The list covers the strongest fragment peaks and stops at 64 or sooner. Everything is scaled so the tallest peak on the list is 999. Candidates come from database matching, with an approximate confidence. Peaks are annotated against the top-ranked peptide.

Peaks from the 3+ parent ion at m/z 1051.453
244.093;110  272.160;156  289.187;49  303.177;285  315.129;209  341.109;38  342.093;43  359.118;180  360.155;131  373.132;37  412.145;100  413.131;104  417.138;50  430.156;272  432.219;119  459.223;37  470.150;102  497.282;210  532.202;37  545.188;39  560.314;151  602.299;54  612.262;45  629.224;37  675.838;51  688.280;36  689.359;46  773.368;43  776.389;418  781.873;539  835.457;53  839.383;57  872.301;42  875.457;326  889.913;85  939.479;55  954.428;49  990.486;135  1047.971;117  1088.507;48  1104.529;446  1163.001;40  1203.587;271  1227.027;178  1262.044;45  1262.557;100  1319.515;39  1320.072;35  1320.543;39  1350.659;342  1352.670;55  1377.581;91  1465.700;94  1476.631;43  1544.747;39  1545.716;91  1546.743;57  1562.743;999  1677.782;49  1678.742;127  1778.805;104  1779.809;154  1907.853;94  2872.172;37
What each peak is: 303.18 is y2 +QR | 432.22 is y3 +E | 560.31 is y4 +K | 689.36 is y5 +E | 776.39 is y6 +S | 875.46 is y7 +V | 990.49 is y8 +D | 1104.53 is y9 +N | 1203.59 is y10 +V | 602.30 is y10++ | 1350.66 is y11 +F | 675.84 is y11++ | 1465.70 is y12 +D | 1562.74 is y13 +P | 781.87 is y13++ | 1677.78 is y14 +D | 839.38 is y14++ | 1778.81 is y15 +T | 889.91 is y15++ | 1907.85 is y16 +E | 954.43 is y16++ | 1262.04 is y22++ | 1476.63 is y26++ | 272.16 is b3 +SIA | 1544.75 is y13-H2O | 1545.72 is y13-NH3 | 773.37 is y13-NH3++ | 612.26 is b6-H2O | 244.09 is internal-QD | 315.13 is internal-AQD | 359.12 is internal-QDD | 360.16 is internal-PDF | 417.14 is internal-DDW | 430.16 is internal-AQDD | 459.22 is internal-PDFV | 532.20 is internal-DWET | 1779.81 is y15 isotope
Rank 1: SIAQDDAGADDWETDPDFVNDVSEKEQR (0.99)
Modified residues: none | Theoretical neutral mass: 3151.3490 Da | Backbone bonds with an ion: 18 of 27 | From protein: Src substrate cortactin (CTTN, Q14247) | Protein positions: 11-38 | Organism: Homo sapiens | Measured neutral mass: 3151.337 Da | Order not shown by the fragments: S1-I2, Q4-D6, A7-W12, Q27-R28

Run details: Species sampled: Homo sapiens. Sample conditions: clinical group: rheumatoid arthritis; material: CD14+ monocytes; treatment: tocilizumab; time: 4 months; method: LC-MS/MS Q Exactive. Fragmentation method: HCD.